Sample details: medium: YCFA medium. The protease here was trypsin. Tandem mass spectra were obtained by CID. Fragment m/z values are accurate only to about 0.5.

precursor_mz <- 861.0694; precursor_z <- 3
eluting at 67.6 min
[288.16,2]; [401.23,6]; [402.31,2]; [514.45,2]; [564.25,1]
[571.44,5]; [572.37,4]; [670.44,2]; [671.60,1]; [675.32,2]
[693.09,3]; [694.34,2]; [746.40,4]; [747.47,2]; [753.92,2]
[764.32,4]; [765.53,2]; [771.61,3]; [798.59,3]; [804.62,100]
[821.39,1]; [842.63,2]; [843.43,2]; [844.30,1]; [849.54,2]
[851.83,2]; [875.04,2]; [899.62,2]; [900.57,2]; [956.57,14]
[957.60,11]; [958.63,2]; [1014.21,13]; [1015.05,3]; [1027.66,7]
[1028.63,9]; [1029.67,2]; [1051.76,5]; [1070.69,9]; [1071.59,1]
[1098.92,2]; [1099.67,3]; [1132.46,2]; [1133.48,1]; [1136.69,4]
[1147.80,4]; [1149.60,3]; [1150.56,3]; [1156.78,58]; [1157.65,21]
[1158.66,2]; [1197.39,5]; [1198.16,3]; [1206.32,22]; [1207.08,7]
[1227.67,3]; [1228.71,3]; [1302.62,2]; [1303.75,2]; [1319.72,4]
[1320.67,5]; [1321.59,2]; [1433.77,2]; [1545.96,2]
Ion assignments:
956.57	y15(2+)
1014.21	y16(2+)
1070.69	y17(2+)
1098.92	y18(2+)
1156.78	y19(2+)
771.61	y19(3+)
1206.32	y20(2+)
804.62	y20(3+)
1136.69	b20(2+)
1027.66	y8-H2O
1028.63	y8-NH3
1029.67	y8-NH3 M+1
Putative peptide: GIVN[Deamidated]GIDYEEFNPSTDKYIDYK
How sure: leaning
Neutral mass: 2580.186 Da